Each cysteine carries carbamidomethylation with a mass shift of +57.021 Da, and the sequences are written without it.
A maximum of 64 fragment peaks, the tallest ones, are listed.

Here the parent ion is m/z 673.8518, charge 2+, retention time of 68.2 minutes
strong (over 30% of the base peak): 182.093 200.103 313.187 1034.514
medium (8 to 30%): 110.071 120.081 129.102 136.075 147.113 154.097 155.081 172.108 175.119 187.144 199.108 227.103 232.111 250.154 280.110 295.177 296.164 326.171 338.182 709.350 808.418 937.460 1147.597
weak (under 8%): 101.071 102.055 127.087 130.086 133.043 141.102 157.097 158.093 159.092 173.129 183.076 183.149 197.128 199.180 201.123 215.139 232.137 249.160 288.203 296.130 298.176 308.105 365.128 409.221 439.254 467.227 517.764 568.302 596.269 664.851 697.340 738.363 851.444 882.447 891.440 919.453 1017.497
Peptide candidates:
  QALPEVLEEYR (0.99)
Mods: none; Intensity explained: 69%; Bond coverage: 9 of 10; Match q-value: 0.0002; Source protein: formyltetrahydrofolate dehydrogenase (DPMN_000340, A0A9D4RPE9); Location: 343-353; Observed mass: 1345.689 Da
Ion assignments:
y1: 175.119
y2: 338.182
y3: 467.227
y4: 596.269
y5: 709.350
y6: 808.418
y7: 937.460
y8: 1034.514
y8(2+): 517.764
y9: 1147.597
b2: 200.103
b3: 313.187
y1-17: 158.093
y7-18: 919.453
y8-17: 1017.497
b2-18: 182.093
b2-17: 183.076
b3-18: 295.177
b3-17: 296.164
a1: 101.071
a2: 172.108
prec-18(2+): 664.851
int. PE-28: 199.108
int. PE: 227.103
int. PEV: 326.171
int. LPEV: 439.254
int. PEVLEE: 697.340
Imm-E: 102.055
Imm-Y: 136.075

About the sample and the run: The sample under study is from Dreissena polymorpha. The peptides come from proteins digested with trypsin. Measurements were performed with Q Exactive HF as the instrument.